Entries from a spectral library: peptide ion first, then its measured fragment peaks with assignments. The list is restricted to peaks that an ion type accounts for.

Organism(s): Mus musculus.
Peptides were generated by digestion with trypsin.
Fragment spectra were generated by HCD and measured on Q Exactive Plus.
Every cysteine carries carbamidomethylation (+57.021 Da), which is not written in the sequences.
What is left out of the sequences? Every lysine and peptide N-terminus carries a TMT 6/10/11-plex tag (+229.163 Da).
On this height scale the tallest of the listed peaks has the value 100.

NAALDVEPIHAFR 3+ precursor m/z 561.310
102.055 [22] [E immonium] 110.071 [34] [H immonium] 112.087 [3] [R-NH3 immonium] 120.081 [24] [F immonium] 158.092 [5] [y1-NH3]
175.118 [38] [y1] 181.107 [3] [internal HA-CO] 183.148 [17] [internal PI-CO] 191.117 [2] [internal AF-CO] 201.122 [5] [internal LD-CO]
209.102 [16] [internal HA] 211.143 [3] [internal PI] 219.112 [3] [internal AF] 229.117 [14] [internal LD] 230.169 [43] [intact tag]
251.149 [5] [internal IH] 265.644 [26] [y4^2] 305.160 [3] [y2-NH3] 322.186 [12] [y2] 344.211 [10] [b1]
348.202 [6] [internal PIH] 356.170 [2] [internal HAF] 370.712 [11] [y6^2] 387.253 [6] [a2] 393.223 [18] [y3]
415.248 [30] [b2] 419.238 [4] [internal PIHA] 426.229 [6] [y7-H2O^2] 458.291 [4] [a3] 486.285 [56] [b3]
513.255 [6] [y4-NH3] 530.281 [32] [y4] 566.305 [2] [internal PIHAF] 571.375 [3] [a4] 599.369 [16] [b4]
643.365 [10] [y5] 697.368 [3] [b5-NH3] 714.395 [100] [b5] 723.387 [4] [y6-NH3] 740.416 [57] [y6]
785.471 [3] [a6] 813.462 [14] [b6] 851.448 [5] [y7-H2O] 869.458 [7] [y7] 942.505 [10] [b7]
1083.545 [2] [y9]
Reliability: high

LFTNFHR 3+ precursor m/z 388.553
110.071 [28] [H immonium] 112.087 [6] [R-NH3 immonium] 120.081 [100] [F immonium] 156.592 [9] [y2^2] 157.108 [4] [y1-H2O]
158.092 [7] [y1-NH3] 175.118 [50] [y1] 230.126 [4] [y3^2] 230.169 [61] [intact tag] 257.139 [2] [internal FH-CO]
285.134 [6] [internal FH] 294.167 [4] [y2-H2O] 295.150 [7] [y2-NH3] 312.177 [25] [y2] 315.258 [25] [a1]
329.156 [2] [y5-NH3^2] 343.253 [71] [b1] 382.879 [2] [precursor-NH3^3] 399.176 [1] [internal NFH] 459.244 [13] [y3]
462.326 [8] [a2] 490.321 [35] [b2] 556.260 [7] [y4-NH3] 563.372 [3] [a3] 573.288 [9] [y4]
573.358 [8] [b3-H2O] 591.368 [9] [b3] 657.309 [3] [y5-NH3] 677.417 [1] [a4] 705.409 [3] [b4]
Reliability: high

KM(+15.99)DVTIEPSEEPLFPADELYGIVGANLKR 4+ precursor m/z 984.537
120.079 [21] [F immonium] 136.073 [7] [Y immonium] 175.116 [18] [y1] 230.167 [22] [intact tag] 284.123 [25] [internal PAD]
296.123 [14] [internal EPS-H2O] 314.134 [16] [internal EPS] 346.123 [10] [internal SEE] 358.211 [12] [internal PLF] 413.165 [24] [internal PADE]
425.247 [37] [b3^2] 443.176 [35] [internal EPSE] 474.781 [8] [b4^2] 516.301 [6] [b5-H2O^2] 525.305 [34] [b5^2]
526.249 [10] [internal PADEL] 540.228 [8] [internal PSEEP] 578.869 [10] [y9^2] 581.847 [23] [b6^2] 587.426 [8] [b1]
646.368 [76] [b7^2] 660.401 [9] [y10^2] 660.902 [11] [y10^2 13C] 694.892 [6] [b8^2] 716.943 [10] [y11^2]
717.443 [10] [y11^2 13C] 738.411 [7] [b9^2] 781.463 [20] [y12^2] 781.965 [24] [y12^2 13C] 785.489 [11] [b3-CH4SO]
802.931 [13] [b10^2] 838.975 [10] [y13^2] 849.486 [7] [b3] 867.451 [33] [b11^2] 874.496 [9] [y14^2]
874.996 [11] [y14^2 13C] 887.558 [24] [y6] 915.974 [7] [b12^2] 923.021 [76] [y15^2] 923.522 [100] [y15^2 13C]
972.520 [10] [b13^2] 986.623 [22] [y7] 996.556 [18] [y16^2] 997.055 [26] [y16^2 13C] 1046.050 [7] [b14^2]
1098.688 [6] [b6-CH4SO] 1099.703 [9] [y8] 1101.622 [25] [y18^2] 1102.124 [57] [y18^2 13C] 1156.732 [21] [y9]
1162.689 [6] [b6] 1227.731 [22] [b7-CH4SO] 1319.795 [17] [y10] 1322.704 [9] [y22^2] 1323.211 [22] [y22^2 13C]
1845.035 [11] [y15] 1846.039 [17] [y15 13C]
Reliability: high

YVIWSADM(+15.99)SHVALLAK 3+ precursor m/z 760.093
110.071 [100] [H immonium] 136.075 [6] [Y immonium] 157.133 [2] [internal AL-CO] 159.076 [2] [internal SA] 159.091 [17] [W immonium]
171.112 [3] [internal VA] 185.128 [2] [internal AL] 197.103 [13] [internal SH-CO] 207.087 [2] [internal SH-H2O] 209.139 [10] [internal HV-CO]
225.097 [6] [internal SH] 230.169 [54] [intact tag] 237.134 [6] [internal HV] 263.068 [3] [internal DM(+15.99)] 274.102 [4] [internal SAD]
284.195 [3] [internal VAL] 308.170 [2] [internal HVA] 324.166 [2] [internal SHV] 365.237 [6] [a1] 376.274 [44] [y1]
393.232 [16] [b1] 447.311 [46] [y2] 460.181 [2] [internal WSAD] 464.306 [4] [a2] 490.826 [2] [y7^2]
492.300 [24] [b2] 560.395 [34] [y3] 577.390 [3] [a3] 605.384 [30] [b3] 673.478 [28] [y4]
709.339 [6] [b10-H2O^2] 718.342 [8] [b10^2] 738.755 [3] [precursor-CH4SO^3] 739.090 [4] [precursor-CH4SO^3 13C] 744.515 [61] [y5]
763.470 [3] [a4] 767.876 [6] [b11^2] 791.462 [15] [b4] 803.393 [8] [b12^2] 843.583 [18] [y6]
878.493 [8] [b5] 931.523 [2] [b6-H2O] 949.531 [5] [b6] 980.647 [2] [y7] 1064.557 [19] [b7]
1147.594 [6] [b8-CH4SO] 1211.593 [4] [b8] 1234.626 [10] [b9-CH4SO] 1280.615 [3] [b9-H2O] 1298.626 [6] [b9]
Reliability: high

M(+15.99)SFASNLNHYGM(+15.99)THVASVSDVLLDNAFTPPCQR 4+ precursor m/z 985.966
110.071 [29] [H immonium] 120.081 [7] [F immonium] 158.092 [4] [y1-NH3] 175.118 [12] [y1] 187.107 [3] [internal SV]
199.180 [3] [internal LL-CO] 227.175 [3] [internal LL] 230.076 [5] [internal DN] 230.169 [6] [intact tag] 249.123 [3] [internal FT]
280.633 [3] [y4^2] 301.113 [6] [internal DNA] 302.133 [4] [internal VSD] 303.176 [5] [y2] 329.159 [23] [y5^2]
355.142 [3] [internal PPC] 414.196 [3] [internal LDNA] 463.206 [3] [y3] 483.199 [3] [internal PPCQ] 543.232 [4] [y4-NH3]
560.259 [17] [y4] 618.279 [6] [b14^3] 624.304 [8] [b9^2] 640.285 [16] [y5-NH3] 651.303 [6] [b15^3]
657.311 [100] [y5] 674.982 [7] [b16^3] 675.315 [9] [b16^3 13C] 703.992 [3] [b17^3] 705.835 [4] [b10^2]
758.358 [29] [y6] 804.366 [21] [b20^3] 804.700 [45] [b20^3 13C] 819.419 [4] [b6-CH4SO] 837.387 [6] [b21^3]
837.723 [12] [b21^3 13C] 849.878 [3] [b13-NH3^2] 883.414 [5] [b6] 887.412 [3] [y7-H2O] 905.425 [25] [y7]
926.917 [5] [b14^2] 927.415 [6] [b14^2 13C] 944.450 [3] [y25^3] 951.458 [3] [y17-NH3^2] 976.459 [11] [y8]
1046.536 [4] [b8-CH4SO] 1046.975 [3] [b17-NH3^2] 1090.506 [10] [y9] 1110.540 [6] [b8] 1188.508 [3] [y10-NH3]
1205.532 [12] [y10] 1206.540 [13] [y10 13C] 1318.618 [6] [y11]
Reliability: high